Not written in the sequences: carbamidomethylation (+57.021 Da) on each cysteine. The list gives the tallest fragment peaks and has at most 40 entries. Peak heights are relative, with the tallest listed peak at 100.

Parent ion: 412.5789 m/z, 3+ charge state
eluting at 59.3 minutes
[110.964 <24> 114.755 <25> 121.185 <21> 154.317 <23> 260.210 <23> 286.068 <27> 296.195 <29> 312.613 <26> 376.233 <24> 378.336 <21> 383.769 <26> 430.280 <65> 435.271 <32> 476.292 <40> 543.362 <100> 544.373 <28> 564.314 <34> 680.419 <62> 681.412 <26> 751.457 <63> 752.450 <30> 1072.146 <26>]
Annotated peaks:
430.280	y4
543.362	y5 +L
680.419	y6 +H
751.457	y7 +A
376.233	y7++
476.292	y9++ +SI
435.271	int(IAHL)
ID: GNISIAHLLAAR, high
Modifications: none
Calculated mass: 1234.7146 Da
Precursor mass error: +0.2 ppm
Share of listed intensity explained: 50%
Bond coverage: 5 of 11
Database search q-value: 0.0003
Protein's organism: Rattus norvegicus
Precursor neutral mass: 1234.715 Da
Order not shown by the fragments: G1-I3, S4-I5, L9-R12

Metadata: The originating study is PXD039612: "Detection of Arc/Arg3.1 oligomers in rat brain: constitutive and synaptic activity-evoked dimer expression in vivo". The biological material was derived from Rattus norvegicus. The protease used was trypsin. Which instrument and fragmentation? Orbitrap Exploris 480 and HCD.